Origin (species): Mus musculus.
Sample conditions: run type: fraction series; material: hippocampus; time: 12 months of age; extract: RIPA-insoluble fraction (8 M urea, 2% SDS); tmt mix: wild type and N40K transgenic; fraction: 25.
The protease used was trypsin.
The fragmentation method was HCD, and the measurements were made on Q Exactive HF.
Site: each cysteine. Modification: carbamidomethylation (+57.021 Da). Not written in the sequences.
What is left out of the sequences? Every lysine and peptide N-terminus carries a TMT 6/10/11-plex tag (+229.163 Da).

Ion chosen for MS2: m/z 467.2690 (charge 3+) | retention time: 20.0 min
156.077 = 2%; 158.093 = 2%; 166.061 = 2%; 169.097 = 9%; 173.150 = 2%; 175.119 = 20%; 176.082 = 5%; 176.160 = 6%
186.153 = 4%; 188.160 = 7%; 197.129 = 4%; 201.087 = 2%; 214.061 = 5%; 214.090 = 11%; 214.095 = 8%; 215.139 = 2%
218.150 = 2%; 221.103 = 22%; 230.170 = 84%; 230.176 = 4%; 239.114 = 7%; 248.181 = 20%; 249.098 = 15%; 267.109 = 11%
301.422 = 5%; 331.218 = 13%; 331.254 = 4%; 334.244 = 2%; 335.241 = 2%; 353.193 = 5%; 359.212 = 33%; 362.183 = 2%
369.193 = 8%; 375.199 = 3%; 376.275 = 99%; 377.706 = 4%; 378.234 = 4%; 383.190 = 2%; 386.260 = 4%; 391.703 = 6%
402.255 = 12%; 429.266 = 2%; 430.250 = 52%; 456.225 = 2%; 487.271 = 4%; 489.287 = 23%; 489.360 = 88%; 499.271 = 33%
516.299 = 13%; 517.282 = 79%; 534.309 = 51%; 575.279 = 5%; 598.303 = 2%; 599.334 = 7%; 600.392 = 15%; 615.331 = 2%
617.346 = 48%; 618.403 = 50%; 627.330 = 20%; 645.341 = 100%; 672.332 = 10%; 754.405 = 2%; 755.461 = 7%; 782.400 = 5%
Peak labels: 376.275 (y1 +K), 489.360 (y2 +I), 618.403 (y3 +E), 755.461 (y4 +H), 378.234 (y4++), 359.212 (b1 +E), 430.250 (b2 +A), 517.282 (b3 +S), 645.341 (b4 +Q), 782.400 (b5 +H), 391.703 (b5++), 456.225 (b6++ +E), 600.392 (y3-H2O), 499.271 (b3-H2O), 627.330 (b4-H2O), 383.190 (b5-NH3++), 331.218 (a1), 402.255 (a2), 489.287 (a3), 617.346 (a4), 754.405 (a5), 239.114 (int HE-CO), 249.098 (int HE-H2O), 267.109 (int HE), 230.170 (intact tag)
Best hit: EASQHEIK
Conf.: high
Other possibilities: none close
Intensity explained: 75%; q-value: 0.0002; Organism: Mus musculus; Measured neutral mass: 1398.785 Da